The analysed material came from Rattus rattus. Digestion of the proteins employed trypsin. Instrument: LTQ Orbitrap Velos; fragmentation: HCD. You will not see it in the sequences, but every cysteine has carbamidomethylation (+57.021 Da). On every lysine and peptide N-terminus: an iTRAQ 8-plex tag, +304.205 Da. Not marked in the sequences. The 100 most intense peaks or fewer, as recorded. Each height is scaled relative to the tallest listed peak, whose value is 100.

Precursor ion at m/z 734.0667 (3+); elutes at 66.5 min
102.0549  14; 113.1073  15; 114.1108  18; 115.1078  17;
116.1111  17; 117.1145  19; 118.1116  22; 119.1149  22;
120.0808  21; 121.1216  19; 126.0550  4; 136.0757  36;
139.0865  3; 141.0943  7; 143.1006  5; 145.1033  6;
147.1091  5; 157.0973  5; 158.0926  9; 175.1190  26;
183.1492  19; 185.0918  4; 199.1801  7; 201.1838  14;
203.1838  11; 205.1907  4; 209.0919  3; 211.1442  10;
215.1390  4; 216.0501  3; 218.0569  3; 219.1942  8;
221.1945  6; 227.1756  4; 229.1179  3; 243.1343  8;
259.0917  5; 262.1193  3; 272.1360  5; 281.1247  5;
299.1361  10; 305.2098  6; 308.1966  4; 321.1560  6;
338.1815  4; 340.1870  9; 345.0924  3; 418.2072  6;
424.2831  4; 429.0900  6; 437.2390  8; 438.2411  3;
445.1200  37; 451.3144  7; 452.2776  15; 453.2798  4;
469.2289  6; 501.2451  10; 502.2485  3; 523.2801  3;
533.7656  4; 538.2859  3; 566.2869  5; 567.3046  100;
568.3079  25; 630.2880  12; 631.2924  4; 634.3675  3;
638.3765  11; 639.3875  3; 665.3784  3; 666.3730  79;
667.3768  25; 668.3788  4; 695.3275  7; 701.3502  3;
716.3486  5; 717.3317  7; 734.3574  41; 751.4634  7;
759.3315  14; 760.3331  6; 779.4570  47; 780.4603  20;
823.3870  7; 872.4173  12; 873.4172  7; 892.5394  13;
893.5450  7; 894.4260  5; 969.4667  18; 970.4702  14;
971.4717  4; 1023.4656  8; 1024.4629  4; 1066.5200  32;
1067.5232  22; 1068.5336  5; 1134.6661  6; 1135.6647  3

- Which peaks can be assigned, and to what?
  175.12 [y1 +R], 338.18 [y2 +Y], 501.25 [y3 +Y], 630.29 [y4 +E], 759.33 [y5 +E], 872.42 [y6 +L], 969.47 [y7 +P], 1066.52 [y8 +P], 533.77 [y8²⁺], 452.28 [b1 +F], 567.30 [b2 +D], 666.37 [b3 +V], 779.46 [b4 +I], 892.54 [b5 +L], 1134.67 [b7 +LE], 158.09 [y1-NH3], 321.16 [y2-NH3], 424.28 [a1], 638.38 [a3], 751.46 [a4], 183.15 [internal PL-CO], 199.18 [internal IL-CO], 211.14 [internal PL], 215.14 [internal LE-CO], 227.18 [internal IL], 243.13 [internal LE], 259.09 [internal EE], 308.20 [internal PPL], 340.19 [internal LEP], 437.24 [internal LEPP], 469.23 [internal PLEE], 566.29 [internal PPLEE], 102.05 [immonium E], 136.08 [immonium Y], 305.21 [whole tag], 113.11 [tag reporter], 114.11 [tag reporter], 115.11 [tag reporter], 116.11 [tag reporter], 117.11 [tag reporter], 118.11 [tag reporter], 119.11 [tag reporter], 121.12 [tag reporter], 438.24 [internal LEPP M+1], 453.28 [b1 M+1], 502.25 [y3 M+1], 568.31 [b2 M+1], 631.29 [y4 M+1], 639.39 [a3 M+1], 667.38 [b3 M+1], 668.38 [b3 M+2], 760.33 [y5 M+1], 780.46 [b4 M+1], 873.42 [y6 M+1], 893.55 [b5 M+1], 970.47 [y7 M+1], 971.47 [y7 M+2], 1067.52 [y8 M+1], 1068.53 [y8 M+2], 1135.66 [b7 M+1]

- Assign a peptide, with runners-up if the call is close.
  FDVILLEPPLEEYYR
Probability: 99%